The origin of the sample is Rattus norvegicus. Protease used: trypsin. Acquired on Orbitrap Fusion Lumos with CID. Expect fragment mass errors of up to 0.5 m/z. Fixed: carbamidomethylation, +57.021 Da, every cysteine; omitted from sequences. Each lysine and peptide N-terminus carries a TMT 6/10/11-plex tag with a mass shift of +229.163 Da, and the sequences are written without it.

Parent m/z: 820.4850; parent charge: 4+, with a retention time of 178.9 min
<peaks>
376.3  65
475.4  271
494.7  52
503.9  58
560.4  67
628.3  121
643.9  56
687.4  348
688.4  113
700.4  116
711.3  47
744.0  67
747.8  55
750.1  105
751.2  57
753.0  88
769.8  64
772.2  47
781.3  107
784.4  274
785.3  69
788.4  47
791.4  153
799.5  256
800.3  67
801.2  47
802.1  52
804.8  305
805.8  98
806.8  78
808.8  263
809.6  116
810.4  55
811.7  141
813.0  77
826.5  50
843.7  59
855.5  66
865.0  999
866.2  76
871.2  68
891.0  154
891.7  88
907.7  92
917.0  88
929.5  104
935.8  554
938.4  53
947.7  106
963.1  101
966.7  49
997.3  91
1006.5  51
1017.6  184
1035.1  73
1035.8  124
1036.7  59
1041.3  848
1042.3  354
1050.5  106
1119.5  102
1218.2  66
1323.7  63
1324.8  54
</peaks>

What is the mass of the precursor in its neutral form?
Evaluating 4 × (m/z − 1.00728) gives 3277.911 Da.

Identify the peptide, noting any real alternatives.
- YTEQITSEKLELVKLEPDVK, probability 99%

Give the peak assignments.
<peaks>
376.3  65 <y1>
475.4  271 <y2>
494.7  52 <?>
503.9  58 <?>
560.4  67 <?>
628.3  121 <?>
643.9  56 <y7^2+>
687.4  348 <y4>
688.4  113 <y4 iso1>
700.4  116 <y12^3+>
711.3  47 <?>
744.0  67 <?>
747.8  55 <?>
750.1  105 <y9^2+>
751.2  57 <?>
753.0  88 <?>
769.8  64 <?>
772.2  47 <?>
781.3  107 <?>
784.4  274 <b14^3+>
785.3  69 <?>
788.4  47 <?>
791.4  153 <?>
799.5  256 <?>
800.3  67 <?>
801.2  47 <?>
802.1  52 <?>
804.8  305 <?>
805.8  98 <?>
806.8  78 <?>
808.8  263 <?>
809.6  116 <?>
810.4  55 <?>
811.7  141 <?>
813.0  77 <?>
826.5  50 <b10^2+>
843.7  59 <?>
855.5  66 <?>
865.0  999 <b16^3+>
866.2  76 <?>
871.2  68 <y11^2+>
891.0  154 <b11^2+>
891.7  88 <?>
907.7  92 <?>
917.0  88 <?>
929.5  104 <y6>
935.8  554 <b18^3+>
938.4  53 <?>
947.7  106 <b12^2+>
963.1  101 <?>
966.7  49 <?>
997.3  91 <b13^2+>
1006.5  51 <?>
1017.6  184 <?>
1035.1  73 <?>
1035.8  124 <?>
1036.7  59 <?>
1041.3  848 <?>
1042.3  354 <?>
1050.5  106 <?>
1119.5  102 <?>
1218.2  66 <?>
1323.7  63 <?>
1324.8  54 <?>
</peaks>

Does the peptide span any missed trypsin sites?
2, namely after K9 and K14.